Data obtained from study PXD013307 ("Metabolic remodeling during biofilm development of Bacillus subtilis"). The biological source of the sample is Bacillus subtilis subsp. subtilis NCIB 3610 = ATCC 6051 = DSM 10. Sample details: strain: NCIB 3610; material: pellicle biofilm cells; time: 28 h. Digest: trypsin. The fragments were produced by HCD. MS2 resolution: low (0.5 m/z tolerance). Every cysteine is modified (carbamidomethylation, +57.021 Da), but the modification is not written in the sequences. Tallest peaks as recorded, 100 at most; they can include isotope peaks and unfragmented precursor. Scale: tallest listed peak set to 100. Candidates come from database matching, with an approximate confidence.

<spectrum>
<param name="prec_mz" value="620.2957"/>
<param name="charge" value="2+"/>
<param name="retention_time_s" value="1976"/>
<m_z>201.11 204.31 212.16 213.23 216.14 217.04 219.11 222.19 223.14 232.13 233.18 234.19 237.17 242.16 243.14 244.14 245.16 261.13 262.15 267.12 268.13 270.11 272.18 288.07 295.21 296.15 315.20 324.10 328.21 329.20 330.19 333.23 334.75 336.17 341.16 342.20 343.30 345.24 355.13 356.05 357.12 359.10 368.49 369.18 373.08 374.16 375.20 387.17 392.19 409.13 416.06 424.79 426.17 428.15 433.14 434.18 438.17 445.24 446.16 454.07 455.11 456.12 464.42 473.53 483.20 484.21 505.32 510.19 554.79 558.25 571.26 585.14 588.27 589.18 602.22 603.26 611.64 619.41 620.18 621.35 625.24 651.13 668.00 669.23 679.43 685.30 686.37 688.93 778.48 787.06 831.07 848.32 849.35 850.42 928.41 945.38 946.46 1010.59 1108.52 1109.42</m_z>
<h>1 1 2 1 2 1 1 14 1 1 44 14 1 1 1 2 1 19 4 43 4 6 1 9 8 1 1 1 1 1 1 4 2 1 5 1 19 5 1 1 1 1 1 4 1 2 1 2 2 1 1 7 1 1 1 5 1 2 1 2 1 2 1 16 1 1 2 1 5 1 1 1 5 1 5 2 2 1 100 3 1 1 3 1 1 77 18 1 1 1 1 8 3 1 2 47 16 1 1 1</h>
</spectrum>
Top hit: MYPYPNEIGR
Assignment confidence: 0.99
Modified residues: none; Chemical formula: C56H82N14O16S; Theoretical neutral mass: 1238.5754 Da; Mass error: +1.2 ppm; Organism: Bacillus subtilis; Neutral mass: 1238.577 Da; Residues the ladder does not order: N6-E7, I8-R10
What each peak is: 267.12 a2, 295.21 b2, 343.30 y6^2, 345.24 y3, 374.16 b3-18, 392.19 b3, 424.79 y7^2, 456.12 y4-18, 473.53 y8^2, 554.79 y9^2, 588.27 y5, 589.18 y5 13C, 685.30 y6, 686.37 y6 13C, 848.32 y7, 849.35 y7 13C, 928.41 y8-17, 945.38 y8, 946.46 y8 13C